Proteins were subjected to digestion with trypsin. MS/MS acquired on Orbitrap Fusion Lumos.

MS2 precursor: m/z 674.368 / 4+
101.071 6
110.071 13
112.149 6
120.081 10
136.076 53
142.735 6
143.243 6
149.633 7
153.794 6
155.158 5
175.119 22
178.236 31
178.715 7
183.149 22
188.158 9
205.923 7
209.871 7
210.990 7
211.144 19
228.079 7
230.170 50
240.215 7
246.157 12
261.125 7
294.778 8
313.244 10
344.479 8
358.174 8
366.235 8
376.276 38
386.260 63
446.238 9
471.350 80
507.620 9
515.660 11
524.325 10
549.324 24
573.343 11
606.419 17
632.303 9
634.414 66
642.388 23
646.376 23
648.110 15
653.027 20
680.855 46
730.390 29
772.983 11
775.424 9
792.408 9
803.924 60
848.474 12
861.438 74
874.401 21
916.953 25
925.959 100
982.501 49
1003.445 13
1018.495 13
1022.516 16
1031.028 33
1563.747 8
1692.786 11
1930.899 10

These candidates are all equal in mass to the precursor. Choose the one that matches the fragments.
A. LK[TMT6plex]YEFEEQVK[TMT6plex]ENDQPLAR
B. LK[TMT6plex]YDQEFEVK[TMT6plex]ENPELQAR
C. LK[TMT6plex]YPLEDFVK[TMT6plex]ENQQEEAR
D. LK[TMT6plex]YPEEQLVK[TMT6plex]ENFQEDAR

Option C.

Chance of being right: 99%
Fragment annotation:
101.071	imm(Q)
120.081	imm(F)
136.076	imm(Y)
175.119	y1
183.149	internal PL-CO
211.144	internal PL
230.170	tag ion
246.157	y2
261.125	internal YP
358.174	y3-NH3
366.235	b4++
471.350	b2
606.419	a3
632.303	y5
634.414	b3
680.855	y9++
730.390	y10++
803.924	y11++
861.438	y12++
874.401	y7
916.953	y13-H2O++
925.959	y13++
982.501	y14++
1003.445	y8
1022.516	y15-NH3++
1031.028	y15++